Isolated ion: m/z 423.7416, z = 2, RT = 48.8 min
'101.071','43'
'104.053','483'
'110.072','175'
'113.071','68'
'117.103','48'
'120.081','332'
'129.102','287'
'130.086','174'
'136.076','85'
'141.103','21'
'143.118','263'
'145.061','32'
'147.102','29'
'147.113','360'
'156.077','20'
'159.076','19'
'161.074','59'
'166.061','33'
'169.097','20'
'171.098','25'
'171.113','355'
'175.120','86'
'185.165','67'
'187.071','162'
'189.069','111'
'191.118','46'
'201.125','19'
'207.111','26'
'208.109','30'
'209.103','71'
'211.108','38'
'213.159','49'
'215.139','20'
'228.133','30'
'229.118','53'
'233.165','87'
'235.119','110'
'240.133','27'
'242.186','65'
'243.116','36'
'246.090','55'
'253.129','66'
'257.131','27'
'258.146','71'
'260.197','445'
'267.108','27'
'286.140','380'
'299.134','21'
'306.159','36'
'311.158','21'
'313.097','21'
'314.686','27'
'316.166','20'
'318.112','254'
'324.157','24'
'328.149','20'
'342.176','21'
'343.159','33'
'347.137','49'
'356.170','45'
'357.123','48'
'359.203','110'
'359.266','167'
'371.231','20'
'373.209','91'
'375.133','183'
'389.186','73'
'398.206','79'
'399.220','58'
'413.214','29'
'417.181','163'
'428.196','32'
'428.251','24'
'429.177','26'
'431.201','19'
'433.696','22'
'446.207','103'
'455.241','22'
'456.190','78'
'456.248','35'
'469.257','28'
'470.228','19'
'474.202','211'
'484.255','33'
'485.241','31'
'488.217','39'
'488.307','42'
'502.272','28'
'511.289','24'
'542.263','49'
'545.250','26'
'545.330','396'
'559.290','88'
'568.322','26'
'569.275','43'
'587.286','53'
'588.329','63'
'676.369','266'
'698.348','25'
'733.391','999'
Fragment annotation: 104.053 (immonium M), 129.102 (y1-H2O), 130.086 (y1-NH3), 143.118 (a2), 147.113 (y1), 159.076 (internal GE-CO), 161.074 (internal GM-CO), 171.113 (b2), 185.165 (internal VI-CO), 187.071 (internal GE), 189.069 (internal GM), 201.125 (internal EV-CO), 211.108 (internal EV-H2O), 213.159 (internal VI), 229.118 (internal EV), 242.186 (y2-H2O), 246.090 (internal GMG), 260.197 (y2), 286.140 (internal GEV), 318.112 (internal MGE), 359.266 (y3), 375.133 (internal GMGE), 399.220 (internal GEVI), 417.181 (internal MGEV), 488.217 (b5), 488.307 (y4), 545.330 (y5), 559.290 (a6), 569.275 (b6-H2O), 587.286 (b6), 676.369 (y6), 733.391 (y7)
Possible sequences: {"LGMGEVIK": "99%"}
Explained intensity: 65%; Protein match: peptidylprolyl isomerase (CHLRE_13g586300v5, A8HUK0); Residues: 51-58; Taxon: Chlamydomonas reinhardtii; Measured neutral mass: 845.469 Da

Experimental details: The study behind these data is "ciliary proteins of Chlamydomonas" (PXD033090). The sample was sourced from Chlamydomonas reinhardtii. Experimental condition: strain: 21gr (CC-1690, mt+); genotype: wild type; material: cilia. The digesting enzyme was trypsin. Tandem mass spectra were obtained on Q Exactive HF by means of HCD fragmentation.